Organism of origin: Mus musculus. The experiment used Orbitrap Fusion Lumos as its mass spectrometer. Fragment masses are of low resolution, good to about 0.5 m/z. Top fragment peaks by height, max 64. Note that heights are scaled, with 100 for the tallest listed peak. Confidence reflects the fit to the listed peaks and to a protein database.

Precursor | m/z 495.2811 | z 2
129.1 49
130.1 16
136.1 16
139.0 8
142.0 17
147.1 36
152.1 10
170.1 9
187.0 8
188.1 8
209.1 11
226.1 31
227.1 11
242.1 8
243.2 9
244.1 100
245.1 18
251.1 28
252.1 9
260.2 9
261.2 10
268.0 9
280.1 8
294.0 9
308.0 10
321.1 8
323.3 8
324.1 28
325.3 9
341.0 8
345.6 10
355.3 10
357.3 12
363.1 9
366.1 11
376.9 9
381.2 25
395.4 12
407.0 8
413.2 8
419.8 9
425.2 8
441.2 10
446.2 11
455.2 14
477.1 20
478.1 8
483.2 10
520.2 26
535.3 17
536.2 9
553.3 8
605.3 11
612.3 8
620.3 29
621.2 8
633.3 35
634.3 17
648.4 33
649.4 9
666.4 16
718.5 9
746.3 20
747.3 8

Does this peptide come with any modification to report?
Yes, the peptide has phosphorylation on S2.

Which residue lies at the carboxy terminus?
It is lysine (K).

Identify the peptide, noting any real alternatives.
RS(ph)PVLLPK (prob. 0.99)

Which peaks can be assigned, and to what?
| m/z | ion |
|---|---|
| 244.1 | y2 |
| 129.1 | a1 |
| 147.1 | y1 |
| 633.3 | b5 |
| 648.4 | b6-H3PO4 |
| 226.1 | b2-H3PO4 or y2-H2O |
| 324.1 | b2 |
| 520.2 | b4 |
| 746.3 | b6 |
| 535.3 | b5-H3PO4 |
| 634.3 | b5 M+1 |
| 666.4 | y6 |
| 357.3 | y3 |
| 446.2 | precursor-H3PO4++ |
| 747.3 | b6 M+1 |
| 323.3 | b3-H3PO4 |